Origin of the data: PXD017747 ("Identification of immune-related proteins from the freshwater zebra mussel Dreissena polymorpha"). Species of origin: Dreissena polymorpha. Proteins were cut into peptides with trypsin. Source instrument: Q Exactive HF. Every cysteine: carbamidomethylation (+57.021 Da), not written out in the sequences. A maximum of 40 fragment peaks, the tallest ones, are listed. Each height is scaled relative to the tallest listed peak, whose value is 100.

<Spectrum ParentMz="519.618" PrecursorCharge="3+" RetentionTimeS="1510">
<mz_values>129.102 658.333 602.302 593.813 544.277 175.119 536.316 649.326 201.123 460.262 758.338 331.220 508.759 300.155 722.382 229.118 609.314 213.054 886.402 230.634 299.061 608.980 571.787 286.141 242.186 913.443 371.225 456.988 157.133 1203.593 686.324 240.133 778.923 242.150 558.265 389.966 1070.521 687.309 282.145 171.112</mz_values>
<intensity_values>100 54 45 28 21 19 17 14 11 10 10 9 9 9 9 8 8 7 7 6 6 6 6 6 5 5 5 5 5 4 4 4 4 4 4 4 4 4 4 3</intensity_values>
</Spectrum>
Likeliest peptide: LKEVALQAEDERR [near certain]
Chemical formula: C65H113N21O23 | Protein's organism: Dreissena polymorpha | Measured neutral mass: 1555.832 Da | Residues whose order the peaks leave open: L6-D10
Ions assigned:
internal VA: 171.112
y1: 175.119
internal EV-CO: 201.123
internal EV: 229.118
y3 2+: 230.634
internal LQ: 242.150
b2: 242.186
internal EVA-H2O: 282.145
internal EVA: 300.155
y2: 331.220
b3: 371.225
y3: 460.262
y8 2+: 508.759
y9 2+: 544.277
y4-NH3: 558.265
y10 2+: 593.813
y11-H2O 2+: 649.326
y11 2+: 658.333
y5-H2O: 686.324
y5-NH3: 687.309
y12 2+: 722.382
y6-NH3: 758.338
p 2+: 778.923
y7-NH3: 886.402
y9-NH3: 1070.521